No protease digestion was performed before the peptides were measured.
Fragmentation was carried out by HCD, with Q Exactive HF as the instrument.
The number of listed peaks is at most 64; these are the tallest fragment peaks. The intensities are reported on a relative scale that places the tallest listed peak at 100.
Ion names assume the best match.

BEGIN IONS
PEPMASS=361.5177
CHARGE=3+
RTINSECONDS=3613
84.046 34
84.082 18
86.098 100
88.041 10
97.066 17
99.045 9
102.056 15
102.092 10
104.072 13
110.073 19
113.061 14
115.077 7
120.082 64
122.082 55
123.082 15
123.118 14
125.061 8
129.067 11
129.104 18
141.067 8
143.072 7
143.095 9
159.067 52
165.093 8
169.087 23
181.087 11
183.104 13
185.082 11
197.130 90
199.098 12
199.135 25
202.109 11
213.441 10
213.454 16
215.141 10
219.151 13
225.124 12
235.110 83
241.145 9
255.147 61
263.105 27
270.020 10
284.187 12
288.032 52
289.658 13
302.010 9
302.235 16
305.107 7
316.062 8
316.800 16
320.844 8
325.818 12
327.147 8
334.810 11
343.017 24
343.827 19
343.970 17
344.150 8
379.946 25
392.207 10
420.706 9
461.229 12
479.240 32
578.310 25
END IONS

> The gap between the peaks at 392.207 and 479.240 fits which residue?
A gap of 87.033 fits serine (S), residue mass 87.032.

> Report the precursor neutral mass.
It comes to 1081.531 Da, via (m/z − 1.00728) × 3.

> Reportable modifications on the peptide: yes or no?
None to report.

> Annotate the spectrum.
255.15 = y2, 392.21 = y3, 479.24 = y4, 578.31 = y5, 289.66 = y5++, 420.71 = y7++, 461.23 = y4-H2O, 225.12 = b2-H2O, 102.06 = a1, 215.14 = a2, 84.05 = Imm-E-H2O, 86.10 = Imm-L/I, 88.04 = Imm-D, 110.07 = Imm-H, 120.08 = Imm-F

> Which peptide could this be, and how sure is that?
1. ELDFVSHHV (near certain, 99%)

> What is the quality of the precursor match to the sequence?
The calculated m/z is 361.5137, so the error is +11.1 ppm.

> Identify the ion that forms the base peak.
mz=86.098; ion=Imm-L/I; description=the immonium ion of leucine or isoleucine

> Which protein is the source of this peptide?
Nucleobindin-1 (NUCB1, Q02818), residues 88 to 96.